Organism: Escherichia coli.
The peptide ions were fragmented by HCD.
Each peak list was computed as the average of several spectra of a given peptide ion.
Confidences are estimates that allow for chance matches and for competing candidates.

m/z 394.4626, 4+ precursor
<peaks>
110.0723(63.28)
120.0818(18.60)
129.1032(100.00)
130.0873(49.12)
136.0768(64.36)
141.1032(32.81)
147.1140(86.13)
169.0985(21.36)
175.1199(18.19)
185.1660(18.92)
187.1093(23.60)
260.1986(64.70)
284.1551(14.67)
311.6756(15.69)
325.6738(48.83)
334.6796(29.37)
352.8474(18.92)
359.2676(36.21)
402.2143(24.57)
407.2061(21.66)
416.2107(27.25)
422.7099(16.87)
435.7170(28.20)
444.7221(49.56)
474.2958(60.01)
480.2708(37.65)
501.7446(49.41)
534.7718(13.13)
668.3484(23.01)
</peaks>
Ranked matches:
1. SRVHSTYGNVDVLK [99%]
Calculated mass: 1573.8213 Da
Matched intensity: 79%
Protein match: Dimethyl sulfoxide reductase DmsA (dmsA, P18775)
Peak identities:
ion	m/z
y1-H2O	129.1032
y1	147.1140
y2	260.1986
Imm-Y	136.0768
Imm-H	110.0723
y4	474.2958
b8++	444.7221
b9++	501.7446
y1-NH3	130.0873
b6-H2O++	325.6738
b4	480.2708
y3	359.2676
b6++	334.6796
b8-H2O++	435.7170
b7++	416.2107
b6	668.3484
b7-H2O++	407.2061
b5++	284.1551